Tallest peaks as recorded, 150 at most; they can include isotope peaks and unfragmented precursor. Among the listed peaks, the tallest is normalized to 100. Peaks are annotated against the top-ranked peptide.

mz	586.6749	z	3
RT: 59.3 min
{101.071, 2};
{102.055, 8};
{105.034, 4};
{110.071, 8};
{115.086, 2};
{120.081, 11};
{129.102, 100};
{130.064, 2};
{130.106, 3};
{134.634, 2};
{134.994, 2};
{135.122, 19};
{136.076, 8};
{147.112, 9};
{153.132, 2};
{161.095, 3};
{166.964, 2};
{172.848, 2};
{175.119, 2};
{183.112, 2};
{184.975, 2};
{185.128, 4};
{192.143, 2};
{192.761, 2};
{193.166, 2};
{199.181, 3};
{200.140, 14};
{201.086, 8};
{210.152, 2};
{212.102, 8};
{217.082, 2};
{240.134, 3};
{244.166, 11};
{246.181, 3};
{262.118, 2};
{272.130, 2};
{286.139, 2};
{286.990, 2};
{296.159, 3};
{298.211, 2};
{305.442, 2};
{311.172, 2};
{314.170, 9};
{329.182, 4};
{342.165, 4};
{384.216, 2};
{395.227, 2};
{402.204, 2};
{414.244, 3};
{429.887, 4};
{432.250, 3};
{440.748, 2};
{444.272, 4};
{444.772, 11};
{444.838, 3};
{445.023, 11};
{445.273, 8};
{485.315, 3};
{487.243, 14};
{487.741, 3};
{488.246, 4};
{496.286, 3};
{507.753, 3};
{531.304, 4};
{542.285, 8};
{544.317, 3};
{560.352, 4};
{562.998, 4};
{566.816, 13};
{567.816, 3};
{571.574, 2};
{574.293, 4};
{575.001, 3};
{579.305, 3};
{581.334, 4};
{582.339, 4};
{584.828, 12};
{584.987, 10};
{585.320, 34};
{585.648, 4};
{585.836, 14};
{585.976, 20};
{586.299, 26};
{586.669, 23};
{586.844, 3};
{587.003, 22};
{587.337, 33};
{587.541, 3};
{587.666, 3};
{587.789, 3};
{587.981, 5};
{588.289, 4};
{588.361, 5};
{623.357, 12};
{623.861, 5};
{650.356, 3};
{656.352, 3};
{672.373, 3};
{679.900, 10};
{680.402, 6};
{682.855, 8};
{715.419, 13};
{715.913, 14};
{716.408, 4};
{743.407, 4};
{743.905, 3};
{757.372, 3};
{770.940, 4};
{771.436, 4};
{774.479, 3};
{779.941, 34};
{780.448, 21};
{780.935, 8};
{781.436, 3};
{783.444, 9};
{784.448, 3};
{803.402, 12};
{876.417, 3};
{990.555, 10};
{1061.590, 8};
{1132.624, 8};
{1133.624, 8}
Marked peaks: 147.112 is y1 | 432.250 is y3 | 560.352 is y4 | 774.479 is y6 | 990.555 is y8 | 1061.590 is y9 | 531.304 is y9++ | 1132.624 is y10 | 566.816 is y10++ | 623.357 is y11++ | 679.900 is y12++ | 715.419 is y13++ | 779.941 is y14++ | 562.998 is y15+++ | 200.140 is b2 | 329.182 is b3 | 129.102 is y1-H2O | 414.244 is y3-H2O | 770.940 is y14-H2O++ | 771.436 is y14-NH3++ | 183.112 is b2-NH3 | 311.172 is b3-H2O | 586.669 is p+++ | 296.159 is int. EAL-H2O | 298.211 is int. ALI | 314.170 is int. EAL | 102.055 is immonium E | 130.106 is y1-H2O isotope | 587.003 is p+++ isotope | 587.337 is p+++ 2nd isotope | 623.861 is y11++ isotope | 680.402 is y12++ isotope | 780.448 is y14++ isotope | 1133.624 is y10 isotope
Proposed peptide: AKEALIAASETLKERK
Assignment confidence: 99%
Modified residues: none | Calculated monoisotopic mass: 1757.0047 Da | Precursor error: -1.0 ppm | Cleavages seen: 12 of 15 | Source protein: Structural maintenance of chromosomes protein 4 (SMC4, Q9NTJ3) | Residues: 523-538 | Residues the ladder does not order: S9-E10, T11-L12, E14-R15

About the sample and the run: Sample origin: Homo sapiens. Proteomic profiling of the brain-metastatic breast cancer cell line 231-BR, looking for biomarkers and therapeutic targets of brain metastasis. The runs appear to be fractions or samples (S1-S4) with replicate injections. Enzymatic digestion was performed using trypsin. Fragmentation mode: HCD.